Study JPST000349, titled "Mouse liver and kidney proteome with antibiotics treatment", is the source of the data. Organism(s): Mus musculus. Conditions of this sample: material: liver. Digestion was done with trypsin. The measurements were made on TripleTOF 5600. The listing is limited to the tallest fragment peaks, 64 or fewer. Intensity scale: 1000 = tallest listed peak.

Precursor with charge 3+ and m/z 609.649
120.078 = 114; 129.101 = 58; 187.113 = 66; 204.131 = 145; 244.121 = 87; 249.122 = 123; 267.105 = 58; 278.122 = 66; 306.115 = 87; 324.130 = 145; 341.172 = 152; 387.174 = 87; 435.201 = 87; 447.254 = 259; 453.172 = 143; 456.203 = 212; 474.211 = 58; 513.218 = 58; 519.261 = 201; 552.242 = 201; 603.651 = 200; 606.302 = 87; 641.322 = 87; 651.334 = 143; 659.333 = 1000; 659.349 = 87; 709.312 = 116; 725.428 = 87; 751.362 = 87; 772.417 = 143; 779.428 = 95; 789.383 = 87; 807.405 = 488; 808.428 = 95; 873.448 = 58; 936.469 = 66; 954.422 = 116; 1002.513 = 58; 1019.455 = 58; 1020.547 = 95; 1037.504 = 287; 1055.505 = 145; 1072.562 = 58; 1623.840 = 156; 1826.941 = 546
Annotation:
204.131 y2+
447.254 y4+
659.333 y6+
772.417 y7+
1020.547 y9+
324.130 b3+
453.172 b4+
552.242 b5+
807.405 b8+
1055.505 b10+
129.101 y1-H2O+
641.322 y6-H2O+
1002.513 y9-H2O+
1623.840 y15-NH3+
306.115 b3-H2O+
789.383 b8-H2O+
936.469 b9-H2O+
1037.504 b10-H2O+
519.261 b10-H2O++
603.651 p-H2O+++
249.122 int FT
120.078 Imm-F
Hits:
1) EGHEVVGVFTIPDKDGK [confident]
Theoretical neutral mass: 1825.9210 Da
Taxon: Mus musculus
Precursor neutral mass: 1825.925 Da